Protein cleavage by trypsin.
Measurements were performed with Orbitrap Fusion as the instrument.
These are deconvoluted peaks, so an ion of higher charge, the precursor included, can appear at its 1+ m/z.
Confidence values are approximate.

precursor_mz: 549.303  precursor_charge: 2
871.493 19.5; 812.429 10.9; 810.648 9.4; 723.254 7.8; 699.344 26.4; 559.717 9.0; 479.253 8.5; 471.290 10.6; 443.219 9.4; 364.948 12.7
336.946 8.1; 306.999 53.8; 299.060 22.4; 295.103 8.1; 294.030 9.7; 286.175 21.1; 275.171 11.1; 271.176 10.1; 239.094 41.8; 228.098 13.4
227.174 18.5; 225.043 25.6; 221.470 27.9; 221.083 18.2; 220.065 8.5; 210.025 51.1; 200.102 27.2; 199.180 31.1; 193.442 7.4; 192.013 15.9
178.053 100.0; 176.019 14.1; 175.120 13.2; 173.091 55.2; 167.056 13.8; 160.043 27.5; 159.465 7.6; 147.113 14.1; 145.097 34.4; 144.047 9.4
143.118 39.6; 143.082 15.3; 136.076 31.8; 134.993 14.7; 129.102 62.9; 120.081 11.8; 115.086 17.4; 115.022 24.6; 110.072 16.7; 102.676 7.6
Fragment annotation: 147.113: y1, 275.171: y3, 699.344: y7, 812.429: y8, 173.091: b2, 286.175: b3, 129.102: y1-H2O, 145.097: a2, 120.081: imm. F, 136.076: imm. Y
Match: TALIGYGFAGK
Assignment confidence: 99%
Alternatives: nothing close
PTMs: none
Chemical formula: C52H80N12O14
Matched intensity: 26%
Bond coverage: 5 of 10
Stretches of unproven order: T1-A2, G5-F8, A9-G10